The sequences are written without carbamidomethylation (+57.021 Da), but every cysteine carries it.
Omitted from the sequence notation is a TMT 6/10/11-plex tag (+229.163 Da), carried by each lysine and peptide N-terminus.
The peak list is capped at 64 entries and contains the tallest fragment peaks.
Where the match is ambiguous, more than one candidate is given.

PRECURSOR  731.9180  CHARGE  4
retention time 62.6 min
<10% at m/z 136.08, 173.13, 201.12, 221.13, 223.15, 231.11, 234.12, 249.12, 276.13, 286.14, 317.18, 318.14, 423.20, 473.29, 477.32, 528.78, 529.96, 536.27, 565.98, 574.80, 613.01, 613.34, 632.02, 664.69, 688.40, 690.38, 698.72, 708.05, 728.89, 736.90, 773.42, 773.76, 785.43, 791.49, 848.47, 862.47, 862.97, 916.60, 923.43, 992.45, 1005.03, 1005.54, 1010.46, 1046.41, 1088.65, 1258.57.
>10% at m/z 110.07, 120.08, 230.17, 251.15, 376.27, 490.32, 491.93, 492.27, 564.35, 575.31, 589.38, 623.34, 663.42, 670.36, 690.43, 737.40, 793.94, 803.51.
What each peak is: y1+ 376.27; y2+ 490.32; y3+ 589.38; y4+ 690.43; y5+ 803.51; y6+ 916.60; y8+ 1088.65; b6++ 623.34; b8++ 737.40; b8+++ 491.93; b9++ 793.94; b10++ 862.47; b10+++ 575.31; b11+++ 613.01; b12+++ 632.02; b13++ 1005.03; b13+++ 670.36; b14+++ 708.05; y2-NH3+ 473.29; b8-NH3++ 728.89; b9-NH3++ 785.43; int(TV-CO) 173.13; int(TV) 201.12; int(LH-CO) 223.15; int(LH) 251.15; int(LGD) 286.14; int(HLGD) 423.20; H immonium 110.07; whole tag 230.17; b8+++ iso1 492.27; b11+++ iso1 613.34; b10++ iso1 862.97; b13++ iso1 1005.54
Assignment: KEREEDIDLHLGDILTVNK (confidence 99%)
Mods: only the fixed ones | Calculated mass: 2923.6587 Da | Error: -5.4 ppm | Matched intensity: 76% | Source protein: Phosphatidylinositol 3-kinase regulatory subunit alpha (Pik3r1, P26450) | Precursor neutral mass: 2923.643 Da | Order not shown by the fragments: K1-D6, I7-D8

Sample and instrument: Sample from Mus musculus. The protein sample was treated with trypsin for digestion. Instrument: Q Exactive Plus, HCD.